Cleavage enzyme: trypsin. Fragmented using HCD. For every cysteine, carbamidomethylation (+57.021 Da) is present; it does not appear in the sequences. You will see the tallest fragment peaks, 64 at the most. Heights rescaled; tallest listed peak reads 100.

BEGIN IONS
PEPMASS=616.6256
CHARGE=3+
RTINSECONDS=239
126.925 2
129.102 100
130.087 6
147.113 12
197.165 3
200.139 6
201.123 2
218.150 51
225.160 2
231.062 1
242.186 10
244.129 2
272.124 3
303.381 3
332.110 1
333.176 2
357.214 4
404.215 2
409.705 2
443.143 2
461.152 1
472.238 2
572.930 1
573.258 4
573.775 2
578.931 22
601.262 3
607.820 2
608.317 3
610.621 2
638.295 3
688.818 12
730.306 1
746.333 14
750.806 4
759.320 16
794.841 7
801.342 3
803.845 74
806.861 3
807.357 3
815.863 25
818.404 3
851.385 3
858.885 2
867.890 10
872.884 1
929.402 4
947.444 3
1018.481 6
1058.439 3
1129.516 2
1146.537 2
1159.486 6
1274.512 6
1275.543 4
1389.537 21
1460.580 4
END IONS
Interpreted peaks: y1 147.113, y2 218.150, y3 333.176, y4 404.215, y7 818.404, y7 2+ 409.705, y8 947.444, y9 1018.481, y10 1146.537, y10 2+ 573.775, y11 2+ 638.295, y12 2+ 688.818, y13 2+ 746.333, y14 2+ 803.845, y15 2+ 867.890, y15 3+ 578.931, b2 242.186, b3 357.214, b4 472.238, b14 2+ 815.863, b15 2+ 851.385, y1-H2O 129.102, y1-NH3 130.087, y2-H2O 200.139, y2-NH3 201.123, y10-NH3 1129.516, y14-H2O 2+ 794.841, y15-H2O 2+ 858.885, b2-NH3 225.160, b14-H2O 2+ 806.861, b14-NH3 2+ 807.357, precursor-H2O 3+ 610.621, int(DD) 231.062, int(KD) 244.129, int(DDT) 332.110, int(DDTE) 461.152
Interpretation: LKDDTEQAEEREADAK
Estimated confidence: high, 99%
Modified residues: none
Calculated mass: 1846.8545 Da
Error: +0.3 ppm
Intensity explained: 81%
Bond coverage: 13 of 15
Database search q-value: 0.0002
Stretches of unproven order: E10-E12